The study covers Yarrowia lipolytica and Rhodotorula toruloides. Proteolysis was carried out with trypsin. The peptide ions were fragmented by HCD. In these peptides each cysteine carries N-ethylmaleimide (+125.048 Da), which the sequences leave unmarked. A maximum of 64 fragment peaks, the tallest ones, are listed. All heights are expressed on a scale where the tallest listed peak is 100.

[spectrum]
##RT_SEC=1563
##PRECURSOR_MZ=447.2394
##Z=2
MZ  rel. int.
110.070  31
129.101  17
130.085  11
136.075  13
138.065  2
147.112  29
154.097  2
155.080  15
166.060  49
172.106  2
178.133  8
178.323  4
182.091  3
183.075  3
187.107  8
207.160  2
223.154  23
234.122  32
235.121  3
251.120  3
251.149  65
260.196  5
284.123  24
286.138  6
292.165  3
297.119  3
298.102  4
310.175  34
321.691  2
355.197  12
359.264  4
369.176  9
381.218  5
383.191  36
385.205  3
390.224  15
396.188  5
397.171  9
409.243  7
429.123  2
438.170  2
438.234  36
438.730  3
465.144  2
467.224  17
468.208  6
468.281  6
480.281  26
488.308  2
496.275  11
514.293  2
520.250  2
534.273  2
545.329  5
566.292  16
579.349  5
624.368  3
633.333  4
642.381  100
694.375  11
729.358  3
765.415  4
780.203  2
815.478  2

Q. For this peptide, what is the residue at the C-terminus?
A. K, that is, lysine.

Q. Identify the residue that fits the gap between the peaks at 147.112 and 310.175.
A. A gap of 163.063 fits tyrosine (Y), residue mass 163.063.

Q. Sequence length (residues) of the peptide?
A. It contains 8 residues.

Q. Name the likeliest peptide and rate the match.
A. QADVAVYK
Confidence: high

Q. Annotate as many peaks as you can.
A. 129.101 -> y1-H2O, 130.085 -> y1-NH3, 136.075 -> Y immonium, 147.112 -> y1, 172.106 -> a2, 182.091 -> b2-H2O, 183.075 -> b2-NH3, 286.138 -> int. ADV, 292.165 -> y2-H2O, 297.119 -> b3-H2O, 298.102 -> b3-NH3, 310.175 -> y2, 385.205 -> int. DVAV, 396.188 -> b4-H2O, 397.171 -> b4-NH3, 409.243 -> y3, 438.234 -> precursor-H2O++, 438.730 -> precursor-NH3++, 467.224 -> b5-H2O, 468.208 -> b5-NH3, 480.281 -> y4, 566.292 -> b6-H2O, 579.349 -> y5, 694.375 -> y6, 729.358 -> b7-H2O, 765.415 -> y7